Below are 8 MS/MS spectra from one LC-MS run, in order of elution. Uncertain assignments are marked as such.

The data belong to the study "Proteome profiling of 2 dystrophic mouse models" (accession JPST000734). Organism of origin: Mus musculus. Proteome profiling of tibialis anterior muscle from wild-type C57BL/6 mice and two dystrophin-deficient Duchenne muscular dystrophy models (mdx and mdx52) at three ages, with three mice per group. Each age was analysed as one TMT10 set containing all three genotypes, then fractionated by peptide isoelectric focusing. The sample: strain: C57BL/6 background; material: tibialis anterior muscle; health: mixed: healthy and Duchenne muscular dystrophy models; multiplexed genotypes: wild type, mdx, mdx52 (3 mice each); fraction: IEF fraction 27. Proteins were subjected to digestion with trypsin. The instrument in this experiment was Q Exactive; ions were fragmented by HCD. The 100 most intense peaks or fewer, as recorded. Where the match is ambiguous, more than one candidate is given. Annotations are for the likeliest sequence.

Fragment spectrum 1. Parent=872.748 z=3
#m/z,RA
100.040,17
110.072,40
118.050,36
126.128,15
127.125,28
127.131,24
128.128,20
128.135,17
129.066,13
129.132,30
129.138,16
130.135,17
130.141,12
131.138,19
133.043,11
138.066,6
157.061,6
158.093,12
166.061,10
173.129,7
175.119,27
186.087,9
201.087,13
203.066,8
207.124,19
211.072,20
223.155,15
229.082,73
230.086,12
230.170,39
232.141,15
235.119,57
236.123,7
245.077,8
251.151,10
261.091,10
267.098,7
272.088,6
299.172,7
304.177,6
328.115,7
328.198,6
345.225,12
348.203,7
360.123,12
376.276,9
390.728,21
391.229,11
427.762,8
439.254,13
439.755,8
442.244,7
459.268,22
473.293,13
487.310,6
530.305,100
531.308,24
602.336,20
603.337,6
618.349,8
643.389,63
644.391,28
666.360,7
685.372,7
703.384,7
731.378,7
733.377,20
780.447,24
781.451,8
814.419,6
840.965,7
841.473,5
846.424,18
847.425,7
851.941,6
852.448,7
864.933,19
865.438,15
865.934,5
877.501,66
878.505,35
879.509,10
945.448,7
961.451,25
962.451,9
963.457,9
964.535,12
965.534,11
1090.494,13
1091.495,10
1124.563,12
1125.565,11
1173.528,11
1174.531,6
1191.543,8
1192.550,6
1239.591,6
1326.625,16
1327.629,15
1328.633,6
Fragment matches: 175.119 is y_1 +R; 232.141 is y_2 +G; 345.225 is y_3 +I; 459.268 is y_4 +N; 530.305 is y_5 +A; 643.389 is y_6 +I; 780.447 is y_7 +H; 390.728 is y_7++; 877.501 is y_8 +P; 439.254 is y_8++; 964.535 is y_9 +S; 1124.563 is y_10 +C(cam); 1239.591 is y_11 +D; 1326.625 is y_12 +S; 846.424 is b_4; 961.451 is b_5 +D; 1090.494 is b_6 +E; 1191.543 is b_7 +T; 158.093 is y_1-NH3; 328.198 is y_3-NH3; 442.244 is y_4-NH3; 1173.528 is b_7-H2O; 186.087 is int(AN); 203.066 is int(SD); 207.124 is int(PH-CO); 223.155 is int(HI-CO); 235.119 is int(PH); 245.077 is int(DE); 251.151 is int(HI); 261.091 is int(ME); 299.172 is int(IAN); 348.203 is int(PHI); 110.072 is Imm-H; 133.043 is Imm-C(cam); 230.170 is whole tag; 126.128 is reporter; 127.125 is reporter; 127.131 is reporter; 128.128 is reporter; 128.135 is reporter; 129.132 is reporter; 129.138 is reporter; 130.135 is reporter; 130.141 is reporter; 131.138 is reporter; 236.123 is int(PH) isotope; 391.229 is y_7++ isotope; 439.755 is y_8++ isotope; 531.308 is y_5 isotope; 644.391 is y_6 isotope; 781.451 is y_7 isotope; 847.425 is b_4 isotope; 878.505 is y_8 isotope; 879.509 is y_8 2nd isotope; 962.451 is b_5 isotope; 963.457 is b_5 2nd isotope; 965.534 is y_9 isotope; 1091.495 is b_6 isotope; 1125.565 is y_10 isotope; 1174.531 is b_7-H2O isotope; 1192.550 is b_7 isotope; 1327.629 is y_12 isotope; 1328.633 is y_12 2nd isotope
Candidates, best first: {"(tmt)-QMEK(succ)DETVSDC(cam)SPHIANIGR": "90%"}
Backbone bonds with an ion: 16 of 19 | From protein: F-actin-capping protein subunit beta (Capzb, P47757) | Residues: 196-215 | Neutral mass: 2615.222 Da

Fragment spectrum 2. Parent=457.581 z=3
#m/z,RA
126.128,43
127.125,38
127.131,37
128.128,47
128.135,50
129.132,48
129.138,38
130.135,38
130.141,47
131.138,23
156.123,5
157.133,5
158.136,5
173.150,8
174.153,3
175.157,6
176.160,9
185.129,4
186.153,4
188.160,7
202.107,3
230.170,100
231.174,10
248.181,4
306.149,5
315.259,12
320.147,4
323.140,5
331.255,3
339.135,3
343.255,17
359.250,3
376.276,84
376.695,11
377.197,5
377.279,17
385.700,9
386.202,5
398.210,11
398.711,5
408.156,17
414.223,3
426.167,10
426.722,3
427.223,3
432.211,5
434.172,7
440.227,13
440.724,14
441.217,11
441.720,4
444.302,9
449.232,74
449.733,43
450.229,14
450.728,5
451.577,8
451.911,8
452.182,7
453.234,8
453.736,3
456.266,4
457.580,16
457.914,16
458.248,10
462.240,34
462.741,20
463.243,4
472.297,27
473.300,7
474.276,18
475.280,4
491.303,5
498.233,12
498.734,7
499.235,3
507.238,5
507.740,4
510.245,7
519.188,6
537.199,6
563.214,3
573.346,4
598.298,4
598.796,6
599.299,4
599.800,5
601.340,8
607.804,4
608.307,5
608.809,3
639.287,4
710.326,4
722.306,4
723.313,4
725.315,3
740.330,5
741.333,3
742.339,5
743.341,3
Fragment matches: 376.276 is y_1 +K(tmt); 491.303 is y_2 +D; 343.255 is b_1 +(tmt)-I; 472.297 is b_2 +E; 639.287 is b_3 +E(ca); 710.326 is b_4 +A; 359.250 is y_1-NH3; 474.276 is y_2-NH3; 441.217 is y_6-H2O++; 315.259 is a_1; 444.302 is a_2; 451.577 is prec-H2O+++; 457.580 is prec+++; 230.170 is whole tag; 126.128 is reporter; 127.125 is reporter; 127.131 is reporter; 128.128 is reporter; 128.135 is reporter; 129.132 is reporter; 129.138 is reporter; 130.135 is reporter; 130.141 is reporter; 131.138 is reporter; 231.174 is whole tag isotope; 377.279 is y_1 isotope; 441.720 is y_6-H2O++ isotope; 451.911 is prec-H2O+++ isotope; 457.914 is prec+++ isotope; 458.248 is prec+++ 2nd isotope; 473.300 is b_2 isotope; 475.280 is y_2-NH3 isotope
Candidates, best first: {"(tmt)-IEEALGDK(tmt) and a calcium ion in place of two protons (+37.947 Da), position not fixed by the fragments": "90%"}
From protein: Beta-enolase (Eno3, P21550) | Residues: 413-420 | Neutral mass: 1369.721 Da

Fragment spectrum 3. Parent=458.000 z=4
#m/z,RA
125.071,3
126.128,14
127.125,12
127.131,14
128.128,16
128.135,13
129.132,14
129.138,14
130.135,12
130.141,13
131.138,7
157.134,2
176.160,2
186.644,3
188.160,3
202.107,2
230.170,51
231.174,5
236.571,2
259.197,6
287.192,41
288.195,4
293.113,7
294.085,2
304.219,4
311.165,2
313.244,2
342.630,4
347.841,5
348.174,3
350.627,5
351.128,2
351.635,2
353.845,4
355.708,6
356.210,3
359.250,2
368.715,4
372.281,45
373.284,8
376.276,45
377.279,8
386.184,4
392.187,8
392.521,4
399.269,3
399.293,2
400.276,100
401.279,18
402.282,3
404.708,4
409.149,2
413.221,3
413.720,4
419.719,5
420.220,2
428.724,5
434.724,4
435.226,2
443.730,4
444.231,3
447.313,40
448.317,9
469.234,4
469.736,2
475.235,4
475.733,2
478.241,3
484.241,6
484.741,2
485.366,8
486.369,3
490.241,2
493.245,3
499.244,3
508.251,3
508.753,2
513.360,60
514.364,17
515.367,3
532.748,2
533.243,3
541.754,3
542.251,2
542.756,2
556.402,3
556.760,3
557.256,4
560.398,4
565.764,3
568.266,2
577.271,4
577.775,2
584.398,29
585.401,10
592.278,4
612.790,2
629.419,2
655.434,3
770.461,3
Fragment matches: 376.276 is y_1 +K(tmt); 447.313 is y_2 +A; 560.398 is y_3 +I; 287.192 is b_1 +(tmt)-G; 400.276 is b_2 +I; 513.360 is b_3 +L; 584.398 is b_4 +A; 655.434 is b_5 +A; 770.461 is b_6 +D; 359.250 is y_1-NH3; 629.419 is y_4-H2O; 259.197 is a_1; 372.281 is a_2; 485.366 is a_3; 556.402 is a_4; 230.170 is whole tag; 126.128 is reporter; 127.125 is reporter; 127.131 is reporter; 128.128 is reporter; 128.135 is reporter; 129.132 is reporter; 129.138 is reporter; 130.135 is reporter; 130.141 is reporter; 131.138 is reporter; 231.174 is whole tag isotope; 288.195 is b_1 isotope; 373.284 is a_2 isotope; 377.279 is y_1 isotope; 401.279 is b_2 isotope; 402.282 is b_2 2nd isotope; 448.317 is y_2 isotope; 486.369 is a_3 isotope; 514.364 is b_3 isotope; 515.367 is b_3 2nd isotope; 585.401 is b_4 isotope
Candidates, best first: {"(tmt)-GILAADESTGSIAK(tmt) with a calcium ion in place of two protons (+37.947 Da) (unlocalised)": "90%"}
Neutral mass: 1827.971 Da

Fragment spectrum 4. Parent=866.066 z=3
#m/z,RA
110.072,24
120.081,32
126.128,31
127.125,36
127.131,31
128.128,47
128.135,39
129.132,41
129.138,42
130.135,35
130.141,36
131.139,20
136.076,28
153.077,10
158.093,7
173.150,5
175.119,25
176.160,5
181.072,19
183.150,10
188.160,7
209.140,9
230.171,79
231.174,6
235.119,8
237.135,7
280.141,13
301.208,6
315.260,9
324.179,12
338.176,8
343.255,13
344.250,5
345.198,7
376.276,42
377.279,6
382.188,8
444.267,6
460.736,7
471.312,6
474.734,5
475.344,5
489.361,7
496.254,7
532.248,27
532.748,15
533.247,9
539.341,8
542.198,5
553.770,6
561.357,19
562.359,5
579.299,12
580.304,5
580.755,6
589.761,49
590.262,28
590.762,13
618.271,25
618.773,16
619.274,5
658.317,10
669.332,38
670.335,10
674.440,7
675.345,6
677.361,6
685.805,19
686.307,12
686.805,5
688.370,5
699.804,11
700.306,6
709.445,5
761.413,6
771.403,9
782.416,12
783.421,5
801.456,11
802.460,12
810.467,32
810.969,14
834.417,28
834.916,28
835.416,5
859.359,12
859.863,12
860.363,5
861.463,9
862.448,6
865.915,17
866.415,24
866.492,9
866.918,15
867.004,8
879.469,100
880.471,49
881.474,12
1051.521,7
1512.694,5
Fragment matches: 175.119 is y_1 +R; 669.332 is y_7; 782.416 is y_8 +L; 879.469 is y_9 +P; 1051.521 is y_11 +GD; 675.345 is b_3 +(tmt)-RC(cam)E; 338.176 is b_3++; 474.734 is b_5++ +LC(cam); 532.248 is b_6++ +D; 589.761 is b_7++ +D; 618.271 is b_8++ +G; 699.804 is b_9++ +Y; 859.359 is b_12++ +FGD; 158.093 is y_1-NH3; 861.463 is y_9-H2O; 862.448 is y_9-NH3; 658.317 is b_3-NH3; 771.403 is b_4-NH3; 580.755 is b_7-H2O++; 120.081 is Imm-F; 136.076 is Imm-Y; 230.171 is whole tag; 126.128 is reporter; 127.125 is reporter; 127.131 is reporter; 128.128 is reporter; 128.135 is reporter; 129.132 is reporter; 129.138 is reporter; 130.135 is reporter; 130.141 is reporter; 131.139 is reporter; 231.174 is whole tag isotope; 532.748 is b_6++ isotope; 533.247 is b_6++ 2nd isotope; 590.262 is b_7++ isotope; 590.762 is b_7++ 2nd isotope; 618.773 is b_8++ isotope; 619.274 is b_8++ 2nd isotope; 670.335 is y_7 isotope; 700.306 is b_9++ isotope; 783.421 is y_8 isotope; 859.863 is b_12++ isotope; 860.363 is b_12++ 2nd isotope; 880.471 is y_9 isotope; 881.474 is y_9 2nd isotope
Candidates, best first: {"(tmt)-RC(cam)ELC(cam)DDGYFGDPLGSN(-nh3)GPVR": "70%"}
Neutral mass: 2595.176 Da

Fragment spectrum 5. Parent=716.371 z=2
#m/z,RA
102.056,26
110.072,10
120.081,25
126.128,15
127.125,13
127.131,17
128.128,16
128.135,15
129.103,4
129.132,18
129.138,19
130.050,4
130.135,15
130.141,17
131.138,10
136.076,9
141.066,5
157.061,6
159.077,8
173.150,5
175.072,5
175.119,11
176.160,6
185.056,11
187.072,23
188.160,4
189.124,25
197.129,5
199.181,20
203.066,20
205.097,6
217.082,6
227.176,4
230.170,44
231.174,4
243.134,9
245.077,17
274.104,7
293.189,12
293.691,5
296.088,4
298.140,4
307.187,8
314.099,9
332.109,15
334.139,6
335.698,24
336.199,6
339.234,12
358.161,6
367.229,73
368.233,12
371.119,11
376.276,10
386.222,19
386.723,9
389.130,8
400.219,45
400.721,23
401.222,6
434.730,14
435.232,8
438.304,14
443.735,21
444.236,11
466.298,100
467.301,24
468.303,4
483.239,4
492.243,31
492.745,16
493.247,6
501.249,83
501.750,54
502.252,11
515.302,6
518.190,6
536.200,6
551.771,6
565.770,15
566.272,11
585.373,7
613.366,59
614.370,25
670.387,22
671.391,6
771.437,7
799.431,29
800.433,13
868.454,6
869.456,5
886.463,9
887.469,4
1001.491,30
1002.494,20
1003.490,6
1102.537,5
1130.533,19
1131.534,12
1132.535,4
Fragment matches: 189.124 is y_2 +IG; 367.229 is b_1 +(tmt)-H; 466.298 is b_2 +V; 613.366 is b_3 +F; 670.387 is b_4 +G; 799.431 is b_5 +E; 400.219 is b_5++; 886.463 is b_6 +S; 443.735 is b_6++; 1001.491 is b_7 +D; 501.249 is b_7++; 1130.533 is b_8 +E; 565.770 is b_8++; 868.454 is b_6-H2O; 434.730 is b_6-H2O++; 492.243 is b_7-H2O++; 339.234 is a_1; 438.304 is a_2; 585.373 is a_3; 771.437 is a_5; 1102.537 is a_8; 159.077 is int(GE-CO); 175.072 is int(SD-CO); 185.056 is int(SD-H2O); 187.072 is int(GE); 199.181 is int(LI-CO); 203.066 is int(SD); 205.097 is int(FG); 217.082 is int(ES); 227.176 is int(LI); 243.134 is int(EL); 245.077 is int(DE); 274.104 is int(GES); 314.099 is int(ESD-H2O); 332.109 is int(ESD); 334.139 is int(FGE); 358.161 is int(DEL); 389.130 is int(GESD); 102.056 is Imm-E; 110.072 is Imm-H; 120.081 is Imm-F; 230.170 is whole tag; 126.128 is reporter; 127.125 is reporter; 127.131 is reporter; 128.128 is reporter; 128.135 is reporter; 129.132 is reporter; 129.138 is reporter; 130.135 is reporter; 130.141 is reporter; 131.138 is reporter; 231.174 is whole tag isotope; 368.233 is b_1 isotope; 400.721 is b_5++ isotope; 401.222 is b_5++ 2nd isotope; 435.232 is b_6-H2O++ isotope; 444.236 is b_6++ isotope; 467.301 is b_2 isotope; 468.303 is b_2 2nd isotope; 492.745 is b_7-H2O++ isotope; 493.247 is b_7-H2O++ 2nd isotope; 501.750 is b_7++ isotope; 502.252 is b_7++ 2nd isotope; 566.272 is b_8++ isotope; 614.370 is b_3 isotope; 671.391 is b_4 isotope; 800.433 is b_5 isotope; 869.456 is b_6-H2O isotope; 887.469 is b_6 isotope; 1002.494 is b_7 isotope; 1003.490 is b_7 2nd isotope; 1131.534 is b_8 isotope; 1132.535 is b_8 2nd isotope
Candidates, best first: {"(tmt)-HVFGESDELIG": "99%"}
Backbone bonds with an ion: 9 of 10 | From protein: Triosephosphate isomerase (Tpi1, P17751) | Residues: 101-111 | Neutral mass: 1430.727 Da

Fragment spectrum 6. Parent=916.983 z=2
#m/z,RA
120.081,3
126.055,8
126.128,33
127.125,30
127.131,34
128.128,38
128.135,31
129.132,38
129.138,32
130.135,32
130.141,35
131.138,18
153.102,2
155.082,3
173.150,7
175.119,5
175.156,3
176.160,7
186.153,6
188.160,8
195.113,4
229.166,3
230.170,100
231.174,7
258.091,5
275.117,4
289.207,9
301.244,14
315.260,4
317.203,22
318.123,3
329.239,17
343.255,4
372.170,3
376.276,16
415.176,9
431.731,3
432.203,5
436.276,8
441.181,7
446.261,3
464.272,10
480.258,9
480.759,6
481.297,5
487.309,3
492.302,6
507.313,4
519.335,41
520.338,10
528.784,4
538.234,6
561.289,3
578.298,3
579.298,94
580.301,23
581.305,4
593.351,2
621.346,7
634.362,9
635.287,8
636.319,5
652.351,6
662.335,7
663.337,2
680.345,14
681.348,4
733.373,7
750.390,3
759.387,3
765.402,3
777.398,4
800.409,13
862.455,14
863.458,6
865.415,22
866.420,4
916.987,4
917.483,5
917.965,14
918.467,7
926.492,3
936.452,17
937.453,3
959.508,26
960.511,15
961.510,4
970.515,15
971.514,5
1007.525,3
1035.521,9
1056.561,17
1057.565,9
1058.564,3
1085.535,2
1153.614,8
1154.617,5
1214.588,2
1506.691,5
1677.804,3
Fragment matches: 376.276 is y_1 +K(tmt); 519.335 is y_2 +E(me); 634.362 is y_3 +D; 765.402 is y_4 +M; 862.455 is y_5 +P; 959.508 is y_6 +P; 480.258 is y_6++; 1056.561 is y_7 +P; 528.784 is y_7++; 1153.614 is y_8 +P; 317.203 is b_1 +(tmt)-S; 464.272 is b_2 +F; 579.298 is b_3 +D; 680.345 is b_4 +T; 777.398 is b_5 +P; 446.261 is b_2-H2O; 561.289 is b_3-H2O; 662.335 is b_4-H2O; 759.387 is b_5-H2O; 289.207 is a_1; 436.276 is a_2; 652.351 is a_4; 195.113 is int(PP); 441.181 is int(PPMD); 538.234 is int(PPPMD); 635.287 is int(PPPPMD); 120.081 is Imm-F; 230.170 is whole tag; 126.128 is reporter; 127.125 is reporter; 127.131 is reporter; 128.128 is reporter; 128.135 is reporter; 129.132 is reporter; 129.138 is reporter; 130.135 is reporter; 130.141 is reporter; 131.138 is reporter; 231.174 is whole tag isotope; 480.759 is y_6++ isotope; 520.338 is y_2 isotope; 580.301 is b_3 isotope; 581.305 is b_3 2nd isotope; 663.337 is b_4-H2O isotope; 681.348 is b_4 isotope; 863.458 is y_5 isotope; 960.511 is y_6 isotope; 961.510 is y_6 2nd isotope; 1057.565 is y_7 isotope; 1058.564 is y_7 2nd isotope; 1154.617 is y_8 isotope
Candidates, best first: {"(tmt)-SFDTPPPPMDE(me)K(tmt)": "90%"}
Backbone bonds with an ion: 11 of 11 | From protein: Phosphoglycerate mutase 2 (Pgam2, O70250) | Residues: 118-129 | Neutral mass: 1831.951 Da

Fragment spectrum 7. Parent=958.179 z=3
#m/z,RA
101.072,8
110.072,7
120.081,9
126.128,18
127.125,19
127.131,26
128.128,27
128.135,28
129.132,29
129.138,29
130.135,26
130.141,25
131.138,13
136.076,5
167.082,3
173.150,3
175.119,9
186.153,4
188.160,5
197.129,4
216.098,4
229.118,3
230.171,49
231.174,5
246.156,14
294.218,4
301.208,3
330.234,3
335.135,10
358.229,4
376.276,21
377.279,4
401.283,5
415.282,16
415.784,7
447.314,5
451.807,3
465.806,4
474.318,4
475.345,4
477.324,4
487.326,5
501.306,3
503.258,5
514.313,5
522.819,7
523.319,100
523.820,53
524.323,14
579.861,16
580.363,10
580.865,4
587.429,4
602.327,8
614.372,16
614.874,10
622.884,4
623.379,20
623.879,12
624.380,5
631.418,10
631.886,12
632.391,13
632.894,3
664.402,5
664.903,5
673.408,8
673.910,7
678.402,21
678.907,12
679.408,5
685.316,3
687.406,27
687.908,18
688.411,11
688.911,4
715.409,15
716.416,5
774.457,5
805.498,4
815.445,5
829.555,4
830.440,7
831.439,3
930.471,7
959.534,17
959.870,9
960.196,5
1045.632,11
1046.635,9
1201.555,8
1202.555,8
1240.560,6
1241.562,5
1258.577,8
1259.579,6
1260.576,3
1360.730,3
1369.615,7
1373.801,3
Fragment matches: 175.119 is y_1 +R; 246.156 is y_2 +A; 503.258 is y_4 +QE; 602.327 is y_5 +V; 715.409 is y_6 +I; 830.440 is y_7 +D; 1201.555 is y_10 +EME(-h2o); 1258.577 is y_11 +G; 587.429 is b_1 +(tmt)-K(tmt); 294.218 is b_1++; 829.555 is b_3 +LE; 415.282 is b_3++; 465.806 is b_4++ +T; 1045.632 is b_5 +D; 523.319 is b_5++; 579.861 is b_6++ +I; 623.379 is b_7++ +S; 1373.801 is b_8 +Q; 687.406 is b_8++; 1240.560 is y_11-H2O; 1369.615 is y_12-NH3; 514.313 is b_5-H2O++; 614.372 is b_7-H2O++; 678.402 is b_8-H2O++; 216.098 is int(SQ); 229.118 is int(DI); 101.072 is Imm-Q; 230.171 is whole tag; 126.128 is reporter; 127.125 is reporter; 127.131 is reporter; 128.128 is reporter; 128.135 is reporter; 129.132 is reporter; 129.138 is reporter; 130.135 is reporter; 130.141 is reporter; 131.138 is reporter; 231.174 is whole tag isotope; 415.784 is b_3++ isotope; 523.820 is b_5++ isotope; 524.323 is b_5++ 2nd isotope; 580.363 is b_6++ isotope; 580.865 is b_6++ 2nd isotope; 614.874 is b_7-H2O++ isotope; 623.879 is b_7++ isotope; 624.380 is b_7++ 2nd isotope; 678.907 is b_8-H2O++ isotope; 679.408 is b_8-H2O++ 2nd isotope; 687.908 is b_8++ isotope; 688.411 is b_8++ 2nd isotope; 688.911 is b_8++ 3rd isotope; 716.416 is y_6 isotope; 831.439 is y_7 isotope; 1046.635 is b_5 isotope; 1202.555 is y_10 isotope; 1241.562 is y_11-H2O isotope; 1259.579 is y_11 isotope; 1260.576 is y_11 2nd isotope
Candidates, best first: {"(tmt)-K(tmt)LETDISQIQGEME(-h2o)DIVQEAR": "40%", "(tmt)-K(tmt)LETDISQIQGE(-h2o)MEDIVQEAR": "40%", "(tmt)-K(tmt)LETDISQIQGEMED(-h2o)IVQEAR": "5%"}
Neutral mass: 2871.515 Da

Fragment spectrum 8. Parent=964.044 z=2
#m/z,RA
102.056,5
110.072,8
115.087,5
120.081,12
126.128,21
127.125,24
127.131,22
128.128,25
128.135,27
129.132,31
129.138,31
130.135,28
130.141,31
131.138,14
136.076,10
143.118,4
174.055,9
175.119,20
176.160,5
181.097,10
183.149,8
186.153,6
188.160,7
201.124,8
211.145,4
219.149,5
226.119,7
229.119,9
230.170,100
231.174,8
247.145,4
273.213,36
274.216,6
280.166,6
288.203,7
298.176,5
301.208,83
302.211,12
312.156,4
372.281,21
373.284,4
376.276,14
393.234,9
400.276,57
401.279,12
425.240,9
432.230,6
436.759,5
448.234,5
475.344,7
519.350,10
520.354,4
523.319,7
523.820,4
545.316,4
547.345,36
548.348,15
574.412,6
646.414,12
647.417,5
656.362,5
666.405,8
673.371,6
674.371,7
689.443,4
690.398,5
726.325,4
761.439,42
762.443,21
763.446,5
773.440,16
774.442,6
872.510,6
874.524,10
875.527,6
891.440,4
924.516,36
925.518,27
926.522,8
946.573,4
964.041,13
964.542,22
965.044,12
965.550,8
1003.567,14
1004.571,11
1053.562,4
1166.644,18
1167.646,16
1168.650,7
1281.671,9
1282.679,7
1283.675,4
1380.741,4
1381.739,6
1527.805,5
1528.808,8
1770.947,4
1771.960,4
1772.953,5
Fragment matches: 175.119 is y_1 +R; 288.203 is y_2 +I; 924.516 is y_8; 1053.562 is y_9 +E; 1166.644 is y_10 +L; 1281.671 is y_11 +D; 1380.741 is y_12 +V; 1527.805 is y_13 +F; 301.208 is b_1 +(tmt)-A; 400.276 is b_2 +V; 547.345 is b_3 +F; 646.414 is b_4 +V; 761.439 is b_5 +D; 874.524 is b_6 +L; 1003.567 is b_7 +E; 273.213 is a_1; 372.281 is a_2; 519.350 is a_3; 964.041 is prec++; 201.124 is int(TV); 219.149 is int(VF-CO); 229.119 is int(DL); 247.145 is int(VF); 280.166 is int(PTV-H2O); 298.176 is int(PTV); 102.056 is Imm-E; 120.081 is Imm-F; 230.170 is whole tag; 126.128 is reporter; 127.125 is reporter; 127.131 is reporter; 128.128 is reporter; 128.135 is reporter; 129.132 is reporter; 129.138 is reporter; 130.135 is reporter; 130.141 is reporter; 131.138 is reporter; 231.174 is whole tag isotope; 274.216 is a_1 isotope; 302.211 is b_1 isotope; 373.284 is a_2 isotope; 401.279 is b_2 isotope; 520.354 is a_3 isotope; 548.348 is b_3 isotope; 647.417 is b_4 isotope; 762.443 is b_5 isotope; 763.446 is b_5 2nd isotope; 875.527 is b_6 isotope; 925.518 is y_8 isotope; 926.522 is y_8 2nd isotope; 964.542 is prec++ isotope; 965.044 is prec++ 2nd isotope; 965.550 is prec++ 3rd isotope; 1004.571 is b_7 isotope; 1167.646 is y_10 isotope; 1168.650 is y_10 2nd isotope; 1282.679 is y_11 isotope; 1283.675 is y_11 2nd isotope; 1381.739 is y_12 isotope; 1528.808 is y_13 isotope
Candidates, best first: {"(tmt)-AVFVDLEPTVID(-h2o)EIR": "75%", "(tmt)-AVFVDLEPTVIDE(-h2o)IR": "10%"}
From protein: Tubulin alpha-4A chain (Tuba4a, P68368) | Residues: 65-79 | Neutral mass: 1926.073 Da